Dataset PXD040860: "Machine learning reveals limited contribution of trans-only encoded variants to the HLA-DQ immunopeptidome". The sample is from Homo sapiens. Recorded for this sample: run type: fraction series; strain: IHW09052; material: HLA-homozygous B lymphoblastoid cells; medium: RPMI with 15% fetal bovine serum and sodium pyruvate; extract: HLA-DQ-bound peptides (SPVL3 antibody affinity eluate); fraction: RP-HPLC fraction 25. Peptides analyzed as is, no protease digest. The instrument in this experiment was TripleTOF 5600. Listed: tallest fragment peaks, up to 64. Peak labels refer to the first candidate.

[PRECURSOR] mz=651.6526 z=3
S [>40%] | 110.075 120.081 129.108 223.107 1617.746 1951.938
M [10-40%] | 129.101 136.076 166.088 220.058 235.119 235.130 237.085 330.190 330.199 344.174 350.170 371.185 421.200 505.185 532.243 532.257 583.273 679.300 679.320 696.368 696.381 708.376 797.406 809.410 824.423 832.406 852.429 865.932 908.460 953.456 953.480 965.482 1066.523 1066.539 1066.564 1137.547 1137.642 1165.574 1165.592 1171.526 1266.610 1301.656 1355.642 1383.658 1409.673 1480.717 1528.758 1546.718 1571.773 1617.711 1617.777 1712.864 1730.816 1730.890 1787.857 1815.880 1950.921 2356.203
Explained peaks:
166.09	y1 +F
223.11	y2 +G
852.43	y7
965.48	y8 +L
1066.54	y9 +T
1137.55	y10 +A
1266.61	y11 +E
1815.88	y16
908.46	y16++
235.12	b2 +HP
344.17	b6++
1546.72	b13
1617.75	b14 +A
809.41	b14++
1730.82	b15 +L
865.93	b15++
1787.86	b16 +G
330.19	b3-H2O
532.26	b5-H2O
1528.76	b13-H2O
1712.86	b15-H2O
110.08	a1
679.30	int PISDHE
120.08	imm(F)
Top candidate: HPISDHEATLRCWALGF (50%) or HPLSDHEATLRCWALGF (50%)
Leucine and isoleucine cannot be told apart here.
Precursor neutral mass: 1951.936 Da